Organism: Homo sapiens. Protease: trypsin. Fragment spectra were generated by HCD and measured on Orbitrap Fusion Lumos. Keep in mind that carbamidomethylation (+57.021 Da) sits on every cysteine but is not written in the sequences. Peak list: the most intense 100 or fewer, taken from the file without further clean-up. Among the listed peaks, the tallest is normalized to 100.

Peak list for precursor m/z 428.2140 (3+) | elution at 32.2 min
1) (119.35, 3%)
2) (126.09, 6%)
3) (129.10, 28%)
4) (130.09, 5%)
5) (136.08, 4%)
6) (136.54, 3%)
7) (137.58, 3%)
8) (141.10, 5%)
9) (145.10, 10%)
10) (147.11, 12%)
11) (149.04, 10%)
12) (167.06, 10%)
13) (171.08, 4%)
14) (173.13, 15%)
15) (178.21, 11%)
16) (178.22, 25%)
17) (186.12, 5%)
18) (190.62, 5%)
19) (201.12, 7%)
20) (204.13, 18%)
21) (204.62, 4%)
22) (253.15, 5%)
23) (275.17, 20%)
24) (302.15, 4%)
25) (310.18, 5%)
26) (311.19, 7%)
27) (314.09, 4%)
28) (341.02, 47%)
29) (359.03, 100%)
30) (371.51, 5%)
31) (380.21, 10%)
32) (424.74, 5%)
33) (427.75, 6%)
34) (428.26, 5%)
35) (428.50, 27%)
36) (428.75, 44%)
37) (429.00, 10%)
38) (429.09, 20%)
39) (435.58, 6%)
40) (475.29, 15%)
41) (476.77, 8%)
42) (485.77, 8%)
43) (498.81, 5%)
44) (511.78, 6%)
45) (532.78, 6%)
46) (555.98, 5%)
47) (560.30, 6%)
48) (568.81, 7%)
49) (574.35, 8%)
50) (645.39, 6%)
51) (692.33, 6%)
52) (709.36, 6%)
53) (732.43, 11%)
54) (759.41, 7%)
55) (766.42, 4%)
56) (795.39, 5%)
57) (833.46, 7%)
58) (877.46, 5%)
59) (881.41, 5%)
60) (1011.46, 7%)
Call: VTASEK(gg)NEYK, probability 0.90
Mods: a diglycine remnant of ubiquitin on K6; Elemental formula: C54H87N15O21; Calculated monoisotopic mass: 1281.6201 Da; Precursor mass error: +0.1 ppm; Bonds covered: 5 of 9; From protein: Gem-associated protein 6 (GEMIN6, Q8WXD5); Location: 22-31; Protein's organism: Homo sapiens; Order not fixed by the main ion series: V1-T2, S4-E5, K6-E8
Matched peaks:
- 129.10: y1-H2O+
- 130.09: y1-NH3+
- 136.08: immonium Y
- 147.11: y1+
- 173.13: a2+
- 201.12: b2+
- 310.18: y2+
- 795.39: y5+
- 1011.46: y7+
Likely co-fragmented peptide: KPSHTSAVSIAGK (3+), giving y2+ 204.13, y3+ 275.17, y5+ 475.29, y6+ 574.35, y7+ 645.39, b7+ 709.36, y8+ 732.43